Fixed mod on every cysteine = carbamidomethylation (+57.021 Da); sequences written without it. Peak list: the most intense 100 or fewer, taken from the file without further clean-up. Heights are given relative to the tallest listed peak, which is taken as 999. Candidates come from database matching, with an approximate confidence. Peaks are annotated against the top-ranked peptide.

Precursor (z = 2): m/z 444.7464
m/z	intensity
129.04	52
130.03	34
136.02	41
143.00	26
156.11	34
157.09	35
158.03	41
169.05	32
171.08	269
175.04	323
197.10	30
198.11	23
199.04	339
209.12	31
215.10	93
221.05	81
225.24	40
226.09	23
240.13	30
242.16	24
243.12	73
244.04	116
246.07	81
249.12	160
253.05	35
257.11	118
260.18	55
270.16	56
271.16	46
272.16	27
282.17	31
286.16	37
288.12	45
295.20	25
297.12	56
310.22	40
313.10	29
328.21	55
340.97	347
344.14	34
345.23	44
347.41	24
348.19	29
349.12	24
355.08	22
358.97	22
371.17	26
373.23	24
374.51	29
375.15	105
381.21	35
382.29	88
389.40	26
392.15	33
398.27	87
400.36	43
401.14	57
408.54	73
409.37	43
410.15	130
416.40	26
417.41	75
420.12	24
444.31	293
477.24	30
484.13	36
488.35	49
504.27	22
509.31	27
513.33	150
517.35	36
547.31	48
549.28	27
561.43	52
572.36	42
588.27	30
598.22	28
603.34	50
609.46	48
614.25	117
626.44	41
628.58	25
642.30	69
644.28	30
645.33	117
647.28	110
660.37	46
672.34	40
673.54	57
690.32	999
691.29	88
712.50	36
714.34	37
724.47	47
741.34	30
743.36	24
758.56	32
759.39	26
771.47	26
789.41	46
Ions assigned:
y1 175.04
y2 246.07
y3 375.15
y5 603.34
y6 690.32
y7 789.41
b2 199.04
b3 286.16
b4 401.14
b7 714.34
y1-H2O 157.09
y1-NH3 158.03
a2 171.08
y6 iso1 691.29
Peptide call: VVSDLEAR (0.99)
Modified residues: none
Chemical formula: C37H65N11O14
Monoisotopic mass: 887.4712 Da
Measured neutral mass: 887.478 Da
Order not fixed by the main ion series: none

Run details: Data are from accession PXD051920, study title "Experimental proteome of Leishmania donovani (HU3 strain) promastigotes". Species of origin: Leishmania donovani. Mid-log promastigotes lysed in SDS/urea buffer; S-Trap trypsin digestion or short-run SDS-PAGE in-gel digestion with trypsin or chymotrypsin; C18 desalting; nanoLC (180 min gradient, C18) on LTQ-Orbitrap Velos Pro, top-20 DDA with dynamic exclusion. Experimental condition: strain: HU3; material: promastigote cells; time: mid-logarithmic growth phase; medium: RPMI with 10% fetal bovine serum and hemin. The enzyme used for digestion was trypsin. Run on LTQ Orbitrap Velos. Fragment m/z values are accurate only to about 0.5.